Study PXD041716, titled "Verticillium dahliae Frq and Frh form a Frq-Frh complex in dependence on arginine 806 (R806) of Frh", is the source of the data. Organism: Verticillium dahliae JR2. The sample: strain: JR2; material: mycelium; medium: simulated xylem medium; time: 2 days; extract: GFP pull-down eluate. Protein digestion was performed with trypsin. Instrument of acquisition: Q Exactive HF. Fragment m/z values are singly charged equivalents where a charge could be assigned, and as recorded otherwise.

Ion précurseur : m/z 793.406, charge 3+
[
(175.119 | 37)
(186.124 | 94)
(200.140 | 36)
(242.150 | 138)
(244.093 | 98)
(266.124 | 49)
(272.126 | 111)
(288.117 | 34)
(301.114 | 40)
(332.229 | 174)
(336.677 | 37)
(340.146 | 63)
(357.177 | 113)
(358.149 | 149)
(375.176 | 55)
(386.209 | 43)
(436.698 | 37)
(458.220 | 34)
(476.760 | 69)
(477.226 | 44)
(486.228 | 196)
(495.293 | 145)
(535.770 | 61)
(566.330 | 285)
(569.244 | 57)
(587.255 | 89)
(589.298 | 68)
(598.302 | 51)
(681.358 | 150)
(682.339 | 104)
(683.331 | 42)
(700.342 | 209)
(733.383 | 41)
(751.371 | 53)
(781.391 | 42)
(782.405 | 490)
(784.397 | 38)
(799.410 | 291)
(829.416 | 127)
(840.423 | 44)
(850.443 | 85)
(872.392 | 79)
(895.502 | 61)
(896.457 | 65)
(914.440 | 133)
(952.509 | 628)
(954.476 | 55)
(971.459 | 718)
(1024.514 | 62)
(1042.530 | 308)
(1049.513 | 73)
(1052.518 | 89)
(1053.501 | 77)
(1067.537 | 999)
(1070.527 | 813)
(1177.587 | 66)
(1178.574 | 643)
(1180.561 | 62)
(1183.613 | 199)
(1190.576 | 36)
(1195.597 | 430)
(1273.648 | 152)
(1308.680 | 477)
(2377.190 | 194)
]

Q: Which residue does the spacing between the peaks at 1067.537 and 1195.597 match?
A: The observed gap, 128.060, agrees with the residue mass of glutamine (Q), 128.059.

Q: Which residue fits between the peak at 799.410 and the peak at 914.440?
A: Between the peaks lies a gap of 115.030, matching aspartate (D), for which the residue mass is 115.027.

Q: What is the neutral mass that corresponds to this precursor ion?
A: 2377.196 Da [(m/z − 1.00728) × 3].

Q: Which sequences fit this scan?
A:
* YGHQTLVDGVLQDGLTDAYGKK - 98%

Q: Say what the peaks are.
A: internal GK = 186.124, internal LQ = 242.150, internal QD = 244.093, internal HQ = 266.124, internal VDG = 272.126, internal TDA = 288.117, internal QDG = 301.114, y3+ = 332.229, internal LQD = 357.177, b3+ = 358.149, y9++ = 476.760, b9-H2O++ = 477.226, b9++ = 486.228, y4+ = 495.293, b10++ = 535.770, y5+ = 566.330, b5-H2O+ = 569.244, b5+ = 587.255, y11-H2O++ = 589.298, y11++ = 598.302, y6+ = 681.358, b6+ = 700.342, y7+ = 782.405, b7+ = 799.410, b16-H2O++ = 840.423, b8+ = 914.440, y9+ = 952.509, b9+ = 971.459, a10+ = 1042.530, b10-NH3+ = 1053.501, y10+ = 1067.537, b10+ = 1070.527, y11-H2O+ = 1177.587, y11-NH3+ = 1178.574, b11+ = 1183.613, y11+ = 1195.597, y12+ = 1308.680

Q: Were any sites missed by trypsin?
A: Yes, 1; the enzyme did not cut after K21.

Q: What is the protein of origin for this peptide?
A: acetyl-CoA C-acetyltransferase (BJF96_g4310, A0A2J8ECN1), residues 138 to 159.